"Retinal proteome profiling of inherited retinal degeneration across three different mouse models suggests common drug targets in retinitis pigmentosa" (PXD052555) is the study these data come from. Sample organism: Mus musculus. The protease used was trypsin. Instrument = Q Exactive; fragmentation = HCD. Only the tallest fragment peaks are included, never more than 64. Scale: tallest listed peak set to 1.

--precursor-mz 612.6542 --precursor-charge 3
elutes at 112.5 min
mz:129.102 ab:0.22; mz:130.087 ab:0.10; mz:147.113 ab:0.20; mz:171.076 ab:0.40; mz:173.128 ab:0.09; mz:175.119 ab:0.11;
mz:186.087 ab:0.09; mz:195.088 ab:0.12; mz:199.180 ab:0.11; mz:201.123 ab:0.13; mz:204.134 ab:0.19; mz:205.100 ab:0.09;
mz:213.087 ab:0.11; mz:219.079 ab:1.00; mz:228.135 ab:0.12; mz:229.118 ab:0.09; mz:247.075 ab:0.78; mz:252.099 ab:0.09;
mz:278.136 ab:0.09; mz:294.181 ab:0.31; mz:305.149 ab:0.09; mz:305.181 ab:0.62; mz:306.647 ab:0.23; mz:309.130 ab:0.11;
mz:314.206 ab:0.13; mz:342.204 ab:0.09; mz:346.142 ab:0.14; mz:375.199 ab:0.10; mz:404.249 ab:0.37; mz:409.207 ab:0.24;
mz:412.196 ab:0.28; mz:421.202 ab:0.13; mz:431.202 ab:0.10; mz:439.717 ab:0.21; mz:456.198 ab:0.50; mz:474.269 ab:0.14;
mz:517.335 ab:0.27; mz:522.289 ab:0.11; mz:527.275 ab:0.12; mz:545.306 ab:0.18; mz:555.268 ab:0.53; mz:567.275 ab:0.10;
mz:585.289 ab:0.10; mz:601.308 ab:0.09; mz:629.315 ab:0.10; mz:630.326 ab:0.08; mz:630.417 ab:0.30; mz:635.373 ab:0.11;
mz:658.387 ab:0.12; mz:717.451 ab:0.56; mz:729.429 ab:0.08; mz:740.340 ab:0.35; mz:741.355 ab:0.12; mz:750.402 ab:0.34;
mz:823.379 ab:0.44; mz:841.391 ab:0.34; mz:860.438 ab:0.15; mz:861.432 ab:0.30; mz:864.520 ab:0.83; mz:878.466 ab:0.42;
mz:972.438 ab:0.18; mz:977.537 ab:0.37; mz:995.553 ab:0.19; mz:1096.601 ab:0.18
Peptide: HGFNVGQTMFSLLVTGK
Certainty: 0.99
Modifications: none | Theoretical neutral mass: 1834.9400 Da | Precursor error: +0.4 ppm | Share of listed intensity explained: 55% | Cleavages seen: 14 of 16 | Organism: Mus musculus | Residues whose order the peaks leave open: H1-G2, F3-N4
Peak assignments: 147.113 y1 | 204.134 y2 | 305.181 y3 | 404.249 y4 | 517.335 y5 | 630.417 y6 | 717.451 y7 | 864.520 y8 | 995.553 y9 | 1096.601 y10 | 195.088 b2 | 456.198 b4 | 555.268 b5 | 278.136 b5^2+ | 306.647 b6^2+ | 740.340 b7 | 841.391 b8 | 421.202 b8^2+ | 972.438 b9 | 129.102 y1-H2O | 130.087 y1-NH3 | 977.537 y9-H2O | 823.379 b8-H2O | 412.196 b8-H2O^2+ | 527.275 a5 | 173.128 int SL-CO | 186.087 int GQ | 201.123 int SL | 314.206 int SLL